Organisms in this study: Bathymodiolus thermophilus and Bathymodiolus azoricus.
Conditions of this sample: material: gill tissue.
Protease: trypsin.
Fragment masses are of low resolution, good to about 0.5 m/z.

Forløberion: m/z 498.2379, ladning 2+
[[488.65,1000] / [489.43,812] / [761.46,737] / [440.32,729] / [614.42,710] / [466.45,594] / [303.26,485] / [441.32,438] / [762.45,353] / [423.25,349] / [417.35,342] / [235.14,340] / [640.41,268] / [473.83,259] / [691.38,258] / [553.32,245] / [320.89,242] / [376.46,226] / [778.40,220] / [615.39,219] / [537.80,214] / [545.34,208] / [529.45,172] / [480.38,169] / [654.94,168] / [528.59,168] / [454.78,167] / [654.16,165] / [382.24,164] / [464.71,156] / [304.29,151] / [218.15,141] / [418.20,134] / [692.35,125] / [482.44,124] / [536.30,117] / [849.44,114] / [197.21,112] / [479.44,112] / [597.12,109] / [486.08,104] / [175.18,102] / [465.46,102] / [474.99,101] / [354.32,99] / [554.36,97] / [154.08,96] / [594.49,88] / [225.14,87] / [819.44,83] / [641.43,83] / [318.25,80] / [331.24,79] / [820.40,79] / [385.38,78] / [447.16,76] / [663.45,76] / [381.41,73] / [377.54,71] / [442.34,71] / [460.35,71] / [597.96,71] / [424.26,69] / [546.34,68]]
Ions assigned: y2+ +AK (218.15), y3+ +I (331.24), y5+ +PW (614.42), y6+ +M[Oxidation] (761.46), y6++ (381.41), y7++ +M[Oxidation] (454.78), b2+ +SM[Oxidation] (235.14), b3+ +M[Oxidation] (382.24), b6+ +PWI (778.40), b7+ +A (849.44), y5+ iso1 (615.39), y6+ iso1 (762.45)
Call: SM[Oxidation]M[Oxidation]PWIAK
ID confidence: 0.99
Theoretical neutral mass: 994.4616 Da; Intensity explained: 24%; Cleavages seen: 6 of 7; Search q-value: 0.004; Measured neutral mass: 994.461 Da; Stretches of unproven order: P4-W5